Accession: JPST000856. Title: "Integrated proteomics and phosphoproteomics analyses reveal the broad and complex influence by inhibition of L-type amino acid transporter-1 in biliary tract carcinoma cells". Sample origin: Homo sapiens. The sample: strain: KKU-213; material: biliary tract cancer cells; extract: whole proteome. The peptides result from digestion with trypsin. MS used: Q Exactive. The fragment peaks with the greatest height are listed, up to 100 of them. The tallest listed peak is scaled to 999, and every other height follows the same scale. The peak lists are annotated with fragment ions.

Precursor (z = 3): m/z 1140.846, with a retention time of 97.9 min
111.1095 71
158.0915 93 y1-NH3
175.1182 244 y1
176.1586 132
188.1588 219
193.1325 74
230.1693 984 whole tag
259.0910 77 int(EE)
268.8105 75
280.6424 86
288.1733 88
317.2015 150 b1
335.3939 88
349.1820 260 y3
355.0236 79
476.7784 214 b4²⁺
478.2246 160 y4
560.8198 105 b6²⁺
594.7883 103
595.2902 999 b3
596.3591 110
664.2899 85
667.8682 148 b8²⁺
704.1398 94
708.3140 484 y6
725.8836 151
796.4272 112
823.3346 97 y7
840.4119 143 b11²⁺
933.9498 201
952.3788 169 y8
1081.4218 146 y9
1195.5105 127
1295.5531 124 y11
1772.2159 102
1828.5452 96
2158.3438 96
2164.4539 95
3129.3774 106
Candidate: [+229.1629]-SYDK[+229.1629]PAVDDDDEGMETLEEDTEESSR, 99%
Modifications: a TMT 6/10/11-plex tag on the N-terminus and a TMT 6/10/11-plex tag on K4 | Chemical formula: C134[13C]8H220N32[15N]2O61S | Monoisotopic mass: 3419.5088 Da | Matched intensity: 66% | Measured neutral mass: 3419.516 Da | Residues the ladder does not order: Y2-D3, P5-A6, V7-D8, E12-E15, T16-L17, T21-E22